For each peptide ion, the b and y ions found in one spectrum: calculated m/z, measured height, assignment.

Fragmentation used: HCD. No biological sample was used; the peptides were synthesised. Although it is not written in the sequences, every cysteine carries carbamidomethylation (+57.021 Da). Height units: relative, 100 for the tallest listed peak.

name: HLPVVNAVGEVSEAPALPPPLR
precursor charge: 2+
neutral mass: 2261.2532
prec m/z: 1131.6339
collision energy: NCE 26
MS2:
m/z 579.361: 100 y5
m/z 251.150: 64 b2
m/z 1432.779: 42 y14
m/z 1006.562: 38 y20 2+
m/z 860.535: 33 y8
m/z 1683.906: 23 b17
m/z 1147.647: 19 y11
m/z 830.488: 17 b8
m/z 1716.928: 15 y17
m/z 931.572: 14 y9
m/z 1531.848: 14 y15
m/z 1246.715: 13 y12
m/z 1402.733: 13 b14
m/z 546.340: 10 b5
m/z 731.420: 8 b7
m/z 1115.621: 8 b11
m/z 1331.695: 8 b13
m/z 1602.885: 8 y16
m/z 447.271: 7 b4
m/z 482.309: 7 y4
m/z 1375.758: 7 y13
m/z 1016.552: 6 b10
m/z 1063.104: 6 y21 2+
m/z 660.383: 5 b6
m/z 1060.615: 5 y10
m/z 1815.996: 5 y18
m/z 692.445: 4 y6
m/z 766.428: 4 y15 2+
m/z 1915.065: 3 y19
m/z 175.119: 2 y1
m/z 887.510: 2 b9
m/z 1202.653: 2 b12
//

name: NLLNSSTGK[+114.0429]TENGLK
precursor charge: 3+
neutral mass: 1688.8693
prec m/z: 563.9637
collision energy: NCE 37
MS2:
m/z 228.134: 100 b2
m/z 147.113: 43 y1
m/z 341.218: 32 b3
m/z 618.315: 22 y11 2+
m/z 431.261: 19 y4
m/z 317.218: 16 y3
m/z 960.511: 16 y8
m/z 1061.559: 15 y9
m/z 1235.623: 15 y11
m/z 903.489: 14 y7
m/z 661.352: 12 y6
m/z 675.336: 11 y12 2+
m/z 1148.591: 11 y10
m/z 260.197: 5 y2
m/z 772.389: 5 b14 2+
m/z 531.283: 4 y9 2+
m/z 216.134: 3 y4 2+
//

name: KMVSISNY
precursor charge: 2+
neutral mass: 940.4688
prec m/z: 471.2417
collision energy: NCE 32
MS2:
m/z 182.081: 100 y1
m/z 559.327: 51 b5
m/z 446.243: 47 b4
m/z 359.211: 35 b3
m/z 760.402: 17 b7
m/z 646.359: 14 b6
m/z 296.124: 13 y2
m/z 383.156: 7 y3
m/z 260.143: 6 b2
m/z 280.167: 2 b5 2+
//

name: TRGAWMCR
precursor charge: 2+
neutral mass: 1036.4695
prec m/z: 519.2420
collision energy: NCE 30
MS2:
m/z 780.328: 100 y6
m/z 175.119: 60 y1
m/z 703.334: 48 b6
m/z 572.294: 26 b5
m/z 258.156: 24 b2
m/z 652.269: 23 y4
m/z 863.365: 19 b7
m/z 468.718: 16 y7 2+
m/z 466.190: 15 y3
m/z 335.150: 10 y2
m/z 723.307: 10 y5
m/z 386.215: 7 b4
m/z 315.178: 3 b3
m/z 352.171: 3 b6 2+
m/z 432.186: 3 b7 2+
//

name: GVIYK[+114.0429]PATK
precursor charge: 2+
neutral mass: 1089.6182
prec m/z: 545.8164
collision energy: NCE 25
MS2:
m/z 467.771: 100 y7 2+
m/z 821.452: 94 y6
m/z 416.250: 49 y4
m/z 658.388: 40 y5
m/z 934.536: 38 y7
m/z 411.229: 31 y6 2+
m/z 270.181: 26 b3
m/z 157.097: 15 b2
m/z 675.382: 15 b5
m/z 433.245: 5 b4
m/z 147.113: 3 y1
m/z 248.160: 3 y2
m/z 944.520: 3 b8
m/z 517.306: 2 y8 2+
//